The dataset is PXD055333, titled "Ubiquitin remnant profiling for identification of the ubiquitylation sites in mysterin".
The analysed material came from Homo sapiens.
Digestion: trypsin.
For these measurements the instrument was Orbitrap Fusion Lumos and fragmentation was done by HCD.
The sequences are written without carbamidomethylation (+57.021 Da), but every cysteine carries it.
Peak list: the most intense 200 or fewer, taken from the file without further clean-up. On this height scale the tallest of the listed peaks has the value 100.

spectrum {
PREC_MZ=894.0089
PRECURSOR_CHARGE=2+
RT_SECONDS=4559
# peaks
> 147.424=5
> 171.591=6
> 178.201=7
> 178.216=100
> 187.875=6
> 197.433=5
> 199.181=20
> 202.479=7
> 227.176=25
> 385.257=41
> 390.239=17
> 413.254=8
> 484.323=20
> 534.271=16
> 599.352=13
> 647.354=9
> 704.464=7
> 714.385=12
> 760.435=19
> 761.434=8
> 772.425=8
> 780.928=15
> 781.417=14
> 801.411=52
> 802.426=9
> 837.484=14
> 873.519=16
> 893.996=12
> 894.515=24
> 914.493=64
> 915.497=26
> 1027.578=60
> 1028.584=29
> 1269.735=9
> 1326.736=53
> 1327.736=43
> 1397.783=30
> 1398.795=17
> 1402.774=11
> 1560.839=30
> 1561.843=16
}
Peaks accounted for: 385.26 [y3] | 484.32 [y4] | 599.35 [y5] | 714.39 [y6] | 801.41 [y7] | 914.49 [y8] | 1027.58 [y9] | 1326.74 [y11] | 1397.78 [y12] | 1560.84 [y13] | 780.93 [y13++] | 227.18 [b2] | 390.24 [b3] | 760.44 [b6] | 873.52 [b7] | 199.18 [a2] | 413.25 [int GK(gg)I] | 534.27 [int YAGK(gg)] | 761.43 [b6 iso1] | 915.50 [y8 iso1] | 1028.58 [y9 iso1] | 1327.74 [y11 iso1] | 1398.80 [y12 iso1] | 1561.84 [y13 iso1]
Call: LIYAGK(gg)ILSDDVPIR
Confidence: 0.99
Modified residues: a diglycine remnant of ubiquitin on K6
Precursor error: +2.4 ppm
Cleavages seen: 10 of 14
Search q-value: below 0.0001
Measured neutral mass: 1786.003 Da